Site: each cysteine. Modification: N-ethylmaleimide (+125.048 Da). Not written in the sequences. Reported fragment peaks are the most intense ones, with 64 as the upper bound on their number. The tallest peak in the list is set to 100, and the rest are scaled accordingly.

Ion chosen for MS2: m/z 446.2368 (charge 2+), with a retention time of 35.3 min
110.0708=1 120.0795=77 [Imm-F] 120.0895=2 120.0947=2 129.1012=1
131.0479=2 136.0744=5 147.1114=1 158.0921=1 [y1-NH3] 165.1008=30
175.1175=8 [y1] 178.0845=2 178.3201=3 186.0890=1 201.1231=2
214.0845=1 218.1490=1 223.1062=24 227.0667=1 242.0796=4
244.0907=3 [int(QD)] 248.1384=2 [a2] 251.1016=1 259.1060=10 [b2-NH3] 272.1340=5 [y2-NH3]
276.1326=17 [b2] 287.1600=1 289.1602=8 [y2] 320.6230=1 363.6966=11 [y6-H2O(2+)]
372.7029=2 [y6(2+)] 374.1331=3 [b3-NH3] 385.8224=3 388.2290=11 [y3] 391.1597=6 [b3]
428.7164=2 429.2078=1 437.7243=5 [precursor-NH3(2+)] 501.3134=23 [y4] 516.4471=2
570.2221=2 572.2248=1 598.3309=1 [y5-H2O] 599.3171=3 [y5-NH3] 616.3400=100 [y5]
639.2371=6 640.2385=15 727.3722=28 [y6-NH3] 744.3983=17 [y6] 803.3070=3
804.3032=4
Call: FQDLVNR
Certainty: 0.99
Molecular formula: C39H62N12O12
Theoretical neutral mass: 890.4610 Da
Mass error: -2.2 ppm
Measured neutral mass: 890.459 Da
Order not shown by the fragments: none

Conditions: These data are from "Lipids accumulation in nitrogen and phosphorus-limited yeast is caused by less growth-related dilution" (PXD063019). The study's record names Yarrowia lipolytica and Rhodotorula toruloides. The sample: strain: IFO0880; material: cells; method: label-free data-dependent acquisition, Orbitrap Fusion Lumos. The digesting enzyme was trypsin. Which fragmentation method? HCD.